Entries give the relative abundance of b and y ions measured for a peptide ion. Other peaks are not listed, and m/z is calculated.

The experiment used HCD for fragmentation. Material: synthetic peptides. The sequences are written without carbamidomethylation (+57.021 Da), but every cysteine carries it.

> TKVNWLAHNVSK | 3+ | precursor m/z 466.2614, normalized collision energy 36
147.113	475 = y1
230.150	361 = b2
234.145	486 = y2
292.661	301 = y5++
315.174	144 = b5++
328.180	124 = y6++
329.218	219 = b3
333.213	122 = y3
447.256	519 = y4
475.764	51 = b8++
477.761	46 = y8++
584.315	690 = y5
584.317	690 = y10++
629.341	182 = b5
655.352	999 = y6
768.436	511 = y7
954.516	230 = y8
1068.558	59 = y9

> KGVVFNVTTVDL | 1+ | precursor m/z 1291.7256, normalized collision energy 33
186.124	69 = b2
285.192	251 = b3
346.197	34 = y3
384.261	593 = b4
531.329	676 = b5
548.293	21 = y5
645.372	516 = b6
647.361	24 = y6
744.440	999 = b7
845.488	398 = b8
946.536	387 = b9
1045.604	410 = b10
1160.631	266 = b11

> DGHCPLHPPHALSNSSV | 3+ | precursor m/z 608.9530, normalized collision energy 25
118.086	672 = y1
205.118	999 = y2
292.150	132 = y3
310.115	184 = b3
409.174	278 = b7++
470.145	266 = b4
504.759	81 = y10++
506.227	271 = b9++
574.756	162 = b10++
610.275	332 = b11++
666.817	577 = b12++
678.357	48 = y13++
680.282	111 = b6
710.333	334 = b13++
767.354	916 = b14++
810.870	843 = b15++
817.341	435 = b7
854.386	394 = b16++
1008.511	72 = y10

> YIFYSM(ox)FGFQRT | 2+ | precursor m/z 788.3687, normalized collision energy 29
276.167	119 = y2
277.155	999 = b2
404.225	114 = y3
424.223	300 = b3
495.229	52 = y8++
551.294	113 = y4
576.761	91 = y9++
608.315	389 = y5
650.295	201 = y10++
755.383	398 = y6
902.419	195 = y7
989.451	803 = y8
1152.514	555 = y9
1299.583	808 = y10
1300.571	385 = b10
1412.667	49 = y11

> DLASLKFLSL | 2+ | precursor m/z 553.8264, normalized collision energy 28
132.102	422 = y1
219.134	648 = y2
229.118	999 = b2
300.155	241 = b3
360.736	36 = y6++
387.187	97 = b4
479.286	71 = y4
500.271	67 = b5
607.381	251 = y5
628.366	36 = b6
720.465	268 = y6
775.435	188 = b7
807.497	519 = y7
878.535	784 = y8
888.519	349 = b8
975.551	169 = b9

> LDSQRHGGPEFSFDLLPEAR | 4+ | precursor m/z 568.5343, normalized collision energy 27
175.119	19 = y1
229.118	10 = b2
236.629	229 = y4++
246.156	114 = y2
293.171	27 = y5++
375.199	38 = y3
426.210	3 = b8++
437.874	4 = b12+++
472.251	999 = y4
525.239	16 = b14+++
539.257	39 = b10++
585.336	91 = y5
600.310	9 = b5
612.791	84 = b11++
656.307	136 = b12++
698.420	34 = y6
729.842	50 = b13++
737.369	13 = b6
739.370	8 = y13++
787.355	968 = b14++
794.390	6 = b7
813.446	33 = y7
843.897	463 = b15++
851.412	5 = b8
900.439	42 = b16++
960.515	6 = y8
1077.507	6 = b10
1224.576	4 = b11

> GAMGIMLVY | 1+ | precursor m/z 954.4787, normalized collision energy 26
260.106	38 = b3
281.150	112 = y2
317.128	212 = b4
394.234	21 = y3
430.212	485 = b5
525.274	119 = y4
561.252	738 = b6
674.336	999 = b7
773.405	776 = b8
826.420	37 = y7

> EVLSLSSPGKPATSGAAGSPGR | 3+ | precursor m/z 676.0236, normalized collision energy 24
175.119	13 = y1
229.118	276 = b2
232.140	20 = y2
272.646	10 = y6++
308.164	12 = y7++
329.193	50 = y3
336.675	5 = y8++
342.202	117 = b3
380.191	20 = y9++
416.225	52 = y4
429.234	101 = b4
430.715	15 = y10++
473.247	369 = y5
514.760	99 = y12++
542.318	66 = b5
544.284	243 = y6
578.807	20 = y13++
583.824	6 = b12++
607.318	35 = y14++
615.321	88 = y7
629.350	49 = b6
634.348	7 = b13++
655.844	854 = y15++
672.342	160 = y8
677.864	5 = b14++
699.360	459 = y16++
706.375	19 = b15++
716.383	29 = b7
741.894	27 = b16++
742.876	999 = y17++
759.374	94 = y9
777.412	21 = b17++
799.418	325 = y18++
805.923	5 = b18++
842.934	567 = y19++
849.439	7 = b19++
860.422	46 = y10
870.457	24 = b9
899.476	355 = y20++
926.476	7 = b21++
931.459	22 = y11
998.552	16 = b10
1028.512	191 = y12
1166.642	11 = b12
1213.628	5 = y14
1267.689	7 = b13
1354.721	7 = b14

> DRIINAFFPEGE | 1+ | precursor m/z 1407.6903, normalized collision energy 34
272.135	153 = b2
334.124	15 = y3
385.219	84 = b3
431.177	653 = y4
498.303	90 = b4
578.246	351 = y5
612.346	164 = b5
830.452	175 = b7
977.520	252 = b8
1074.573	26 = b9
1203.616	387 = b10
1260.637	111 = b11
1292.663	999 = y11

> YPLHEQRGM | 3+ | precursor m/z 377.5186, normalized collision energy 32
150.058	30 = y1
320.658	25 = b5++
363.181	56 = y3
379.174	999 = y6++
435.716	200 = y7++
484.243	213 = y8++
491.239	314 = y4
491.249	314 = b8++
620.282	593 = y5
757.341	607 = y6
870.425	174 = y7

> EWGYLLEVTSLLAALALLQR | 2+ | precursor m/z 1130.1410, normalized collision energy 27
529.346	147 = y4
600.383	262 = y5
649.298	130 = b5
713.467	256 = y6
784.504	347 = y7
855.541	508 = y8
891.425	118 = b7
968.625	531 = y9
990.493	104 = b8
1168.741	494 = y11
1269.789	999 = y12
1368.857	399 = y13
1497.900	674 = y14
1610.984	457 = y15
1724.068	196 = y16

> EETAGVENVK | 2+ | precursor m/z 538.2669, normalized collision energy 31
147.113	126 = y1
246.181	44 = y2
259.092	196 = b2
358.701	35 = y7++
360.140	54 = b3
360.224	97 = y3
409.224	67 = y8++
489.267	346 = y4
588.335	157 = y5
645.357	999 = y6
716.394	337 = y7
817.441	397 = y8
946.484	25 = y9

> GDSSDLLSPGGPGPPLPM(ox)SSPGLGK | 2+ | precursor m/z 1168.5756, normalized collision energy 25
204.134	185 = y2
462.147	63 = b5
471.293	685 = y5
558.325	157 = y6
575.231	182 = b6
645.357	141 = y7
675.858	77 = y14++
688.315	385 = b7
775.347	635 = b8
781.406	543 = y17++
824.922	332 = y18++
881.464	73 = y19++
889.445	780 = y9
986.443	178 = b11
1140.517	174 = b13
1196.634	255 = y12
1350.709	349 = y14
1407.730	97 = y15
1447.706	230 = b16
1464.752	148 = y16
1561.804	999 = y17
1648.836	372 = y18

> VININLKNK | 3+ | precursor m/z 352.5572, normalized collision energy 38
147.113	224 = y1
213.160	95 = b2
261.156	999 = y2
308.692	41 = y5++
327.203	62 = b3
365.235	27 = y6++
389.251	531 = y3
502.335	303 = y4
554.330	20 = b5
616.378	412 = y5
729.462	73 = y6
843.505	51 = y7